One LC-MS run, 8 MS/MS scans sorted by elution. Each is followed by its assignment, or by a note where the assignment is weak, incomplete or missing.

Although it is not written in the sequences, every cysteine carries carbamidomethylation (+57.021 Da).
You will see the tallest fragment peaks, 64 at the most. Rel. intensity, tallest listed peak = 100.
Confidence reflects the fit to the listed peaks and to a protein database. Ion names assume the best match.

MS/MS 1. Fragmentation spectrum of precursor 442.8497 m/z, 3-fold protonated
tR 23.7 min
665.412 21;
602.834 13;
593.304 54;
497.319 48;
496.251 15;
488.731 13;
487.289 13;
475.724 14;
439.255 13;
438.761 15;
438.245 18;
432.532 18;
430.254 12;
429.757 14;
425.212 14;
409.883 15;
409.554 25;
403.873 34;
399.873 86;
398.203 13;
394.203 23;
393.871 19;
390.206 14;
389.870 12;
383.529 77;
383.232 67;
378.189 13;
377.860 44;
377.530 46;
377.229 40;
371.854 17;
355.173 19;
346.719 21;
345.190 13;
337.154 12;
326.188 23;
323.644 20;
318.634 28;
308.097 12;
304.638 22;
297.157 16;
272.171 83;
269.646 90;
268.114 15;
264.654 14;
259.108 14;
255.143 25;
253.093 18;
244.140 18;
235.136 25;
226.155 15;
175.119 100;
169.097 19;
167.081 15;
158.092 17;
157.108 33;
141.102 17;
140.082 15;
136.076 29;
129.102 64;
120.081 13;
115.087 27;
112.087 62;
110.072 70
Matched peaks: 112.087 [imm. R-NH3], 136.076 [imm. Y], 157.108 [y1-H2O], 158.092 [y1-NH3], 175.119 [y1], 235.136 [b4-H3PO4²⁺], 244.140 [b2], 297.157 [y5²⁺], 318.634 [b5-H3PO4²⁺], 425.212 [y3], 496.251 [y4], 593.304 [y5]
First choice: SRS(ph)RS(ph)PAYSR (prob. 0.80); else S(ph)RSRS(ph)PAYSR (prob. 0.15)
The doubt is over which residue is modified.
Taxon: Homo sapiens
Precursor neutral mass: 1325.527 Da

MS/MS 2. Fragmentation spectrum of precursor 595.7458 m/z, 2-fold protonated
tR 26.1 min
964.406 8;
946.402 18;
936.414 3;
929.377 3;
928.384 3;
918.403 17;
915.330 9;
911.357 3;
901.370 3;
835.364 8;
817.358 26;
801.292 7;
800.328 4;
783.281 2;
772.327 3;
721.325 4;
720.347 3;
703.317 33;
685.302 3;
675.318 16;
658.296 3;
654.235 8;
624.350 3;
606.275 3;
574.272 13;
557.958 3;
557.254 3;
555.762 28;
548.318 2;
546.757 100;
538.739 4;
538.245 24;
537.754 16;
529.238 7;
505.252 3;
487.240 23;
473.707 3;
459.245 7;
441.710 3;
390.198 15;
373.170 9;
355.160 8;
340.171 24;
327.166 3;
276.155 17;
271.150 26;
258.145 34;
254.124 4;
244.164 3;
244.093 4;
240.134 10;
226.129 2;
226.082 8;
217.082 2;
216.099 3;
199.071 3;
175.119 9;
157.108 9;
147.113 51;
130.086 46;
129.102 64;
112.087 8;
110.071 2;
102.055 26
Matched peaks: 102.055 [imm. E], 112.087 [imm. R-NH3], 129.102 [y1-H2O], 130.086 [y1-NH3], 147.113 [y1], 199.071 [internal-SE-H2O], 216.099 [internal-EN-CO], 217.082 [internal-SE], 226.082 [internal-EN-H2O], 244.093 [internal-EN], 254.124 [b2-NH3], 258.145 [y2-H2O], 271.150 [b2], 276.155 [y2], 340.171 [b3-H3PO4], 373.170 [y3-NH3], 390.198 [y3], 473.707 [b8-H3PO4²⁺], 487.240 [b4-H3PO4], 546.757 [precursor-H3PO4²⁺], 574.272 [b5-H3PO4], 606.275 [y5], 654.235 [b5-H2O], 703.317 [b6-H3PO4], 783.281 [b6-H2O], 801.292 [b6], 817.358 [b7-H3PO4], 915.330 [b7], 946.402 [b8-H3PO4]
First choice: RNS(ph)FSENEK (prob. 0.98)
Formula: C45H72N15O21P
Taxon: Homo sapiens
Precursor neutral mass: 1189.477 Da

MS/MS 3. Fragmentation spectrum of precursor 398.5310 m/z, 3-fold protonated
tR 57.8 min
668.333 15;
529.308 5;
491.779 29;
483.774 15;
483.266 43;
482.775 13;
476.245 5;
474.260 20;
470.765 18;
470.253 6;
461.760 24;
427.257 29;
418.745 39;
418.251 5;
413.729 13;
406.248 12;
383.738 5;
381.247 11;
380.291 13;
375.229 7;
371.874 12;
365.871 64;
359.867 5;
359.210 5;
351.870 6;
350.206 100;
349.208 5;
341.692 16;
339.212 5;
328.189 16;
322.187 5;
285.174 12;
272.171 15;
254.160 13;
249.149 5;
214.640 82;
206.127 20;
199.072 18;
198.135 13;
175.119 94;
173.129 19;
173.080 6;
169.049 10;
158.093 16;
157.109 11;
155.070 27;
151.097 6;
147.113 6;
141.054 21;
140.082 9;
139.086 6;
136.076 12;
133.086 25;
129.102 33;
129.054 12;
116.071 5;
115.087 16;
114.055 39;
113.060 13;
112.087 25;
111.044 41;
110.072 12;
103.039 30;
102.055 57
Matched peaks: 102.055 [imm. E], 112.087 [imm. R-NH3], 114.055 [b1], 157.109 [y1-H2O], 158.093 [y1-NH3], 175.119 [y1], 206.127 [y3-NH3²⁺], 214.640 [y3²⁺], 249.149 [y4-H3PO4²⁺], 365.871 [precursor-H3PO4³⁺], 383.738 [y6-H3PO4²⁺], 427.257 [y7-H3PO4²⁺], 476.245 [y7²⁺], 491.779 [y8-H3PO4²⁺], 668.333 [b6-H3PO4]
First choice: (ac)-AESLRS(ph)PRR (prob. 0.85)
Formula: C45H81N18O18P
Taxon: Homo sapiens
Precursor neutral mass: 1192.571 Da

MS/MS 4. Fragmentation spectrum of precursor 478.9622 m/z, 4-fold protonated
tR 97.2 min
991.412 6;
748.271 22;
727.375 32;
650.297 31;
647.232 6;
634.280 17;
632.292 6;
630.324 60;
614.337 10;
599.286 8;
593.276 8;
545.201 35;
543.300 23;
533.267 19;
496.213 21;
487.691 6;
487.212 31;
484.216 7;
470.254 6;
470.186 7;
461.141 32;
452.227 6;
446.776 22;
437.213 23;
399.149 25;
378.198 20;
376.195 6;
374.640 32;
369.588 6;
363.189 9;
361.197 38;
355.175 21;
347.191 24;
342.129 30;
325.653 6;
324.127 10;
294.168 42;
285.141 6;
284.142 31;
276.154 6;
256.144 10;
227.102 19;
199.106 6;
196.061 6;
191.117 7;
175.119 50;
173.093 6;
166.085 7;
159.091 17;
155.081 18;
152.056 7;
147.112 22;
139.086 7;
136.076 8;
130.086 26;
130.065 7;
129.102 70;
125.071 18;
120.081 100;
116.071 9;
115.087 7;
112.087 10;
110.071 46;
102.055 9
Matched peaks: 102.055 [imm. E], 110.071 [imm. H], 112.087 [imm. R-NH3], 129.102 [y1-H2O], 130.086 [y1-NH3], 147.112 [y1], 159.091 [imm. W], 276.154 [y2], 294.168 [b2], 325.653 [b6-H3PO4²⁺], 342.129 [internal-PED], 347.191 [y3], 355.175 [internal-PWA], 363.189 [b3-H3PO4], 374.640 [b6²⁺], 399.149 [internal-GPED], 452.227 [internal-PPWA], 484.216 [internal-PWAE], 487.691 [b8²⁺], 496.213 [b9-H3PO4²⁺], 533.267 [y4], 545.201 [b9²⁺], 593.276 [b5-H3PO4], 630.324 [y5], 650.297 [b6-H3PO4], 727.375 [y6], 748.271 [b6], 991.412 [b9-H3PO4]
First choice: RHS(ph)TEGPEDPPPWAEK (prob. 0.75); else RHST(ph)EGPEDPPPWAEK (prob. 0.25)
The doubt is over which residue is modified.
Taxon: Homo sapiens
Precursor neutral mass: 1911.820 Da

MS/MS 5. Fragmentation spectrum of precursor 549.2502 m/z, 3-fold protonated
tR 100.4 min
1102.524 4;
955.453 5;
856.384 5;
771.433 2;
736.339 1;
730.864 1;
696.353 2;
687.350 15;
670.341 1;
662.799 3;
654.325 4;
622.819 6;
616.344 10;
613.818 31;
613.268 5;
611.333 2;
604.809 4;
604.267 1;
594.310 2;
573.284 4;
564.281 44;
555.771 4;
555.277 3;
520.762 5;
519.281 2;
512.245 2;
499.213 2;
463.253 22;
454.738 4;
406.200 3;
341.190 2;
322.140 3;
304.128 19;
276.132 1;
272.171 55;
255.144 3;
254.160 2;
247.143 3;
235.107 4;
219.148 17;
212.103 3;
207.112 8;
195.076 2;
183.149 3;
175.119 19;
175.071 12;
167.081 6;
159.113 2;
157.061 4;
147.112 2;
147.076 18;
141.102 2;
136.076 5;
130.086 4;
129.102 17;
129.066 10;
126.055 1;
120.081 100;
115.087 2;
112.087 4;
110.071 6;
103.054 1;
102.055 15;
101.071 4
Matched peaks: 112.087 [imm. R-NH3], 120.081 [imm. F], 147.076 [a2], 157.061 [b2-H2O], 175.071 [b2], 175.119 [y1], 207.112 [internal-SF-CO], 219.148 [internal-FV-CO], 235.107 [internal-SF], 247.143 [internal-FV], 254.160 [y2-H2O], 255.144 [y2-NH3], 272.171 [y2], 304.128 [b3-H2O], 322.140 [b3], 341.190 [y3-H3PO4], 463.253 [y8-H3PO4²⁺], 512.245 [y8²⁺], 520.762 [y9-H3PO4²⁺], 564.281 [y10-H3PO4²⁺], 604.267 [y10-H2O²⁺], 611.333 [y5-H3PO4], 613.268 [y10²⁺], 613.818 [y11-H3PO4²⁺], 662.799 [y11²⁺], 687.350 [y12-H3PO4²⁺], 730.864 [y13-H3PO4²⁺], 736.339 [y12²⁺]
First choice: SSFVSDNSLNRS(ph)PR (prob. 0.98)
Formula: C64H105N22O27P
Taxon: Homo sapiens
Precursor neutral mass: 1644.729 Da

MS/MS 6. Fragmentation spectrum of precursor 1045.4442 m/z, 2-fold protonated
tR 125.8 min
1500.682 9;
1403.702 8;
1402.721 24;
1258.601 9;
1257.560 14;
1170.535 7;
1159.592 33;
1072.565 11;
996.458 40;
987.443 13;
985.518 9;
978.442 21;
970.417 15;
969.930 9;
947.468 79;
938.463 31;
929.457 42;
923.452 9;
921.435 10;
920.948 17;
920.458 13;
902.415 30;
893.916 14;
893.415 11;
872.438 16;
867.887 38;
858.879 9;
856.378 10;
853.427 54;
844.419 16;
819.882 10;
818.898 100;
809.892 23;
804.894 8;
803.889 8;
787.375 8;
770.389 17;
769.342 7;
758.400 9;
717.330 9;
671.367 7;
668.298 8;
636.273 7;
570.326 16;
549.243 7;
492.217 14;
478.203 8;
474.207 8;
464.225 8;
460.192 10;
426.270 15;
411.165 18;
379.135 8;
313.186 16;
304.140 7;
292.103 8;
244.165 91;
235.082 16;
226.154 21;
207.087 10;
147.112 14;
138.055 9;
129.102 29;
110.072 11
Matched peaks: 110.072 [imm. H], 129.102 [y1-H2O], 147.112 [y1], 226.154 [y2-H2O], 244.165 [y2], 313.186 [y3-H3PO4], 411.165 [y3], 426.270 [y4-H3PO4], 492.217 [b5-H3PO4], 549.243 [b6-H3PO4], 570.326 [y6-H3PO4], 636.273 [b7-H3PO4], 668.298 [y6], 671.367 [y7-H3PO4], 758.400 [y8-H3PO4], 769.342 [y7], 770.389 [y16-H3PO4²⁺], 856.378 [y8], 872.438 [y9-H3PO4], 902.415 [y18-H3PO4²⁺], 970.417 [y9], 985.518 [y10-H3PO4], 996.458 [precursor-H3PO4²⁺], 1072.565 [y11-H3PO4], 1159.592 [y12-H3PO4], 1170.535 [y11], 1257.560 [y12], 1402.721 [y15-H3PO4], 1500.682 [y15]
First choice: STPS(ph)HGSVSSLNSTGSLS(ph)PK (prob. 0.70); else S(ph)TPSHGSVSSLNSTGSLS(ph)PK (prob. 0.25); else ST(ph)PSHGSVSSLNSTGSLS(ph)PK (prob. 0.05)
The doubt is over which residue is modified.
Taxon: Homo sapiens
Precursor neutral mass: 2088.874 Da

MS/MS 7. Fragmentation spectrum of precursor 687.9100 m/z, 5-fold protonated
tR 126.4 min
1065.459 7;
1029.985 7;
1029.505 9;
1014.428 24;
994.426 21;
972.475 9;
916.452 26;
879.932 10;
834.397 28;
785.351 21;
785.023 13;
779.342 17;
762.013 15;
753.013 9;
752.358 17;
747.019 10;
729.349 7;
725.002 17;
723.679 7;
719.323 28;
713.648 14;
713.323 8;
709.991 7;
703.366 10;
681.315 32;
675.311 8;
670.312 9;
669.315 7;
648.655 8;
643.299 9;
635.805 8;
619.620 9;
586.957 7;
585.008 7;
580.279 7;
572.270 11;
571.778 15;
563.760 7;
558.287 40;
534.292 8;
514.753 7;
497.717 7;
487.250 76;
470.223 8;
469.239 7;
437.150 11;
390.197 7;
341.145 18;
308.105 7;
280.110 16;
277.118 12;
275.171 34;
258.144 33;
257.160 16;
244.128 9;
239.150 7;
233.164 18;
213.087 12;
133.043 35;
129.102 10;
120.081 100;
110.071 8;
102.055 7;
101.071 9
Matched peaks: 101.071 [imm. Q], 102.055 [imm. E], 110.071 [imm. H], 120.081 [imm. F], 129.102 [y1-H2O], 133.043 [imm. C(cam)], 213.087 [internal-PD], 233.164 [a2], 244.128 [y4²⁺], 257.160 [y2-H2O], 258.144 [y2-NH3], 275.171 [y2], 277.118 [internal-FE], 280.110 [internal-CF-CO], 308.105 [internal-CF], 341.145 [internal-PDQ], 390.197 [y3], 437.150 [internal-CFE], 469.239 [y4-H2O], 470.223 [y4-NH3], 487.250 [y4], 497.717 [y8²⁺], 558.287 [y5], 619.620 [b15³⁺], 643.299 [b16³⁺], 669.315 [y6-H2O], 675.311 [b11-NH3²⁺], 681.315 [b17³⁺], 703.366 [b12-H3PO4²⁺], 719.323 [b18³⁺], 752.358 [b12²⁺], 762.013 [b19³⁺], 834.397 [y7], 879.932 [b15-H3PO4²⁺], 916.452 [b8-H3PO4], 972.475 [b17-H3PO4²⁺], 994.426 [y8], 1014.428 [b8], 1029.505 [b18-H3PO4²⁺], 1065.459 [y9]
First choice: FLS(ph)RSVEDVRPHHTDANNQSACFEAPDQK (prob. 0.55); else FLSRS(ph)VEDVRPHHTDANNQSACFEAPDQK (prob. 0.40)
The doubt is over which residue is modified.
Taxon: Homo sapiens
Precursor neutral mass: 3434.514 Da

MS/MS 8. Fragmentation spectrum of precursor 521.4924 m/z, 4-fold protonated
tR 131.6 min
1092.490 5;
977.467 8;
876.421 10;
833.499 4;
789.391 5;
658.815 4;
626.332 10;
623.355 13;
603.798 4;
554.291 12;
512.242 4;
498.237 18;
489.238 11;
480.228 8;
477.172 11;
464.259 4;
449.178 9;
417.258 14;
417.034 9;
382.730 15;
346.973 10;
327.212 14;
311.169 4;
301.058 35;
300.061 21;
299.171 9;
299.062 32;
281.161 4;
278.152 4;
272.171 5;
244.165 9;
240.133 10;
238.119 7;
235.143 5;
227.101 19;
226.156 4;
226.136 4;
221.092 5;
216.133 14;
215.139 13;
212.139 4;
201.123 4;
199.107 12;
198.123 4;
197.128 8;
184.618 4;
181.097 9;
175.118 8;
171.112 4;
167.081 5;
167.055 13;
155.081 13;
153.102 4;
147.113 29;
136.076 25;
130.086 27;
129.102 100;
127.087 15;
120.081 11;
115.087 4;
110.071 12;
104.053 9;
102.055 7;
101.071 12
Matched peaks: 102.055 [imm. E], 104.053 [imm. M], 129.102 [y1-H2O], 130.086 [y1-NH3], 136.076 [imm. Y], 147.113 [y1], 198.123 [b2-H2O], 199.107 [b2-NH3], 216.133 [b2], 278.152 [y2], 299.171 [b3-H3PO4], 477.172 [b4-NH3], 480.228 [y8-H2O²⁺], 489.238 [y8²⁺], 498.237 [y4], 554.291 [b6-H3PO4], 626.332 [y5], 658.815 [y11-H2O²⁺], 789.391 [y6], 876.421 [y7], 977.467 [y8], 1092.490 [y9]
First choice: SKT(ph)PTGPELDTSYKGYMK (prob. 0.75); else SKTPT(ph)GPELDTSYKGYMK (prob. 0.15); else S(ph)KTPTGPELDTSYKGYMK (prob. 0.05)
The doubt is over which residue is modified.
Taxon: Homo sapiens
Precursor neutral mass: 2081.940 Da

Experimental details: Sampled organism(s): Homo sapiens. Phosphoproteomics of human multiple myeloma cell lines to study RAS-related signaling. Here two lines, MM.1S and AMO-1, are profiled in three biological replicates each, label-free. Conditions of this sample: health: multiple myeloma; strain: AMO-1; extract: phosphopeptide enrichment (Fe3+-IMAC). The protease used was trypsin. Instrument and fragmentation method: Q Exactive Plus, HCD.